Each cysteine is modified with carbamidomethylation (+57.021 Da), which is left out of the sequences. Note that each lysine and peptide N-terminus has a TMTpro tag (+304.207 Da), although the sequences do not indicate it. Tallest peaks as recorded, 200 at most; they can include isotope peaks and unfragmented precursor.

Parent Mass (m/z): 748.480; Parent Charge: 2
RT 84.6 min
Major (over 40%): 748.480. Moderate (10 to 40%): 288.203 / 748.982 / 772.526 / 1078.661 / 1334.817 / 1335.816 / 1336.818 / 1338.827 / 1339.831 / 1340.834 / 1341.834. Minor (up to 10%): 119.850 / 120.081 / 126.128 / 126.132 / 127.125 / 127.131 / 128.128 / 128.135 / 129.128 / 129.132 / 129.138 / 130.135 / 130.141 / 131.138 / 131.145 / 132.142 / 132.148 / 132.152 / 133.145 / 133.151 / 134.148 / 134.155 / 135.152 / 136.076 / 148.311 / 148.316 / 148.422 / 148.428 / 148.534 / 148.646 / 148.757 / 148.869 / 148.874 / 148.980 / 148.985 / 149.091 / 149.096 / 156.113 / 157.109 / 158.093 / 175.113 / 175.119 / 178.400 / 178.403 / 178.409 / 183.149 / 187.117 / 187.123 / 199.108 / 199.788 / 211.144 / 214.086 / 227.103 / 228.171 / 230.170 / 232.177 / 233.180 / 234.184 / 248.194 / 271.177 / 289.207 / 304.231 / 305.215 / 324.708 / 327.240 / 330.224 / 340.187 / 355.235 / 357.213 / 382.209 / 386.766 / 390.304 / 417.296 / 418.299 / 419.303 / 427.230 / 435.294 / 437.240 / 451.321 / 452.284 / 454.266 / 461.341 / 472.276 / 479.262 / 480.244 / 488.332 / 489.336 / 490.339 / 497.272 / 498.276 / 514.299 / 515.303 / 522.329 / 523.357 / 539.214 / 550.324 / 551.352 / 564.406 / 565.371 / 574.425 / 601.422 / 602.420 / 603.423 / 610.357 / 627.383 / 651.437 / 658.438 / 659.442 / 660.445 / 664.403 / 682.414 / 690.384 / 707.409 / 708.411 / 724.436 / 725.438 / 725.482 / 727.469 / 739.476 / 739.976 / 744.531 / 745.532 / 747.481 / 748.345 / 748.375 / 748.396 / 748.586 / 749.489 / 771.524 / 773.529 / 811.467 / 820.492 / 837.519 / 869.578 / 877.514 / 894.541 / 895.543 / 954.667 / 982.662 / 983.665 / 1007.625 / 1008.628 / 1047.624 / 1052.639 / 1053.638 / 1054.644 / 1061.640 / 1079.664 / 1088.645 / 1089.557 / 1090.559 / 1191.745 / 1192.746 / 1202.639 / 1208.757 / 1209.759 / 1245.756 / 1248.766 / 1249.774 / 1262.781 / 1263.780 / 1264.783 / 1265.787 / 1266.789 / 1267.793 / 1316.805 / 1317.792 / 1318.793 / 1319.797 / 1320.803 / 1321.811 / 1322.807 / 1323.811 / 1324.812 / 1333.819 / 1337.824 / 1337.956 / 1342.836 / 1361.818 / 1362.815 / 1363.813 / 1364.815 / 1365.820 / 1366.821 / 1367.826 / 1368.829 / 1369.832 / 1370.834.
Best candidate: LALGIPLPELR (prob. 0.99)
Molecular formula: C64[13C]7H123N15[15N]2O17 | Explained intensity: 63% | Bond coverage: 9 of 10 | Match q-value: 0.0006 | Precursor neutral mass: 1494.945 Da
Peak annotations: 748.480 prec^2, 748.982 prec^2 M+1, 772.526 b5, 1078.661 y10, 288.203 y2, 418.299 b1, 659.442 b4, 724.436 y6, 894.541 y8, 489.336 b2, 131.145 tag reporter, 132.142 tag reporter, 127.131 tag reporter, 129.132 tag reporter, 128.135 tag reporter, 127.125 tag reporter, 128.128 tag reporter, 497.272 y4-NH3, 132.148 tag reporter, 1007.625 y9, 131.138 tag reporter, 133.151 tag reporter, 129.138 tag reporter, 126.128 tag reporter, 175.119 y1, 602.420 b3, 130.141 tag reporter, 130.135 tag reporter, 133.145 tag reporter, 982.662 b7, 390.304 a1, 135.152 tag reporter, 134.148 tag reporter, 514.299 y4, 1079.664 y10 M+1, 134.155 tag reporter, 305.215 intact tag, 744.531 a5, 707.409 y6-NH3, 227.103 internal-PE, 1208.757 b9, 1008.628 y9 M+1, 837.519 y7, 895.543 y8 M+1, 340.187 internal-LPE, 271.177 y2-NH3, 773.529 b5 M+1, 725.438 y6 M+1, 660.445 b4 M+1, 739.476 prec-H2O^2, 574.425 a3, 437.240 internal-PLPE, 954.667 a7, 461.341 a2, 869.578 b6, 211.144 internal-IP, 983.665 b7 M+1, 183.149 internal-IP-CO, 550.324 internal-PLPEL, 289.207 y2 M+1, 419.303 b1 M+1, 158.093 y1-NH3, 498.276 y4-NH3 M+1, 603.423 b3 M+1, 199.108 internal-PE-CO, 627.383 y5, 739.976 prec-H2O^2 M+1, 490.339 b2 M+1, 745.532 a5 M+1, 610.357 y5-NH3, 877.514 y8-NH3, 708.411 y6-NH3 M+1, 1209.759 b9 M+1, 355.235 internal-ALGI, 515.303 y4 M+1, 157.109 y1-H2O, 132.152 tag reporter, 820.492 y7-NH3, 749.489 prec^2 M+2, 126.132 tag reporter, 1061.640 y10-NH3, 129.128 tag reporter

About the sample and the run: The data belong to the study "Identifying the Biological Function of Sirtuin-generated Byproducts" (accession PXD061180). Sample source (organism): Homo sapiens. Sample details: strain: HCT116; material: cell lysate; extract: soluble fraction after 48-58 °C heat gradient; multiplexed treatments: water control, O-acetyl-ADP-ribose, ADP-ribose, nicotinamide, NAD, AMP (1 mM each). The digest was prepared with trypsin. Fragmentation: HCD; instrument: Orbitrap Fusion Lumos.